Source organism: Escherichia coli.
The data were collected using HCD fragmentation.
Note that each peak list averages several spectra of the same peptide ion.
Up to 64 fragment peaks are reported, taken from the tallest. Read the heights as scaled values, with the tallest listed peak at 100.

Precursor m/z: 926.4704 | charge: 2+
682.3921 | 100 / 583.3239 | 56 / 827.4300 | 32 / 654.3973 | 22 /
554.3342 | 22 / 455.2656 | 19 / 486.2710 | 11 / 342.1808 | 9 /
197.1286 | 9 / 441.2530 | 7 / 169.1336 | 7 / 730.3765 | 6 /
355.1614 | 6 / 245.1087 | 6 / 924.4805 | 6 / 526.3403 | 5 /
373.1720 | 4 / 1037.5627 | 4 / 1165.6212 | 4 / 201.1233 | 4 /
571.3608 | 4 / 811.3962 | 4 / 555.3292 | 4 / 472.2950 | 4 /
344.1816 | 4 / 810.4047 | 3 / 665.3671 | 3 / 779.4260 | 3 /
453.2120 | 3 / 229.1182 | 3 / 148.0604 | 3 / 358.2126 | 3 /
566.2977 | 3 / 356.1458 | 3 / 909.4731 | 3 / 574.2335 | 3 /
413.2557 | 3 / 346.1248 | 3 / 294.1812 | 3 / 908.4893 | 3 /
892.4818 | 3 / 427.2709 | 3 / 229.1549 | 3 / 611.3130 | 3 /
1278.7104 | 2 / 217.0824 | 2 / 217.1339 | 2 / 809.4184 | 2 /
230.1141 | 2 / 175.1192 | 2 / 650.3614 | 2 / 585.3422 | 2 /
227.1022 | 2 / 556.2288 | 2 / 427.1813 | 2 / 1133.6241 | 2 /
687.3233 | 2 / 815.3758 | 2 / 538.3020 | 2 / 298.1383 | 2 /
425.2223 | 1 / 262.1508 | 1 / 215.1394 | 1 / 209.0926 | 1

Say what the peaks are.
y1 175.1192
y2 262.1508
y5 611.3130
y7 811.3962
y8 924.4805
y9 1037.5627
y10 1165.6212
y11 1278.7104
b2 229.1182
b5 574.2335
b6 687.3233
b7 815.3758
b3-18 298.1383
b4-18 427.1813
b5-18 556.2288
a2 201.1233
SEE internal 346.1248

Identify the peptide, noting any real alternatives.
DLSEELQILEAGLF[Dioxidation]SR
Confidence in the match: very high, 99%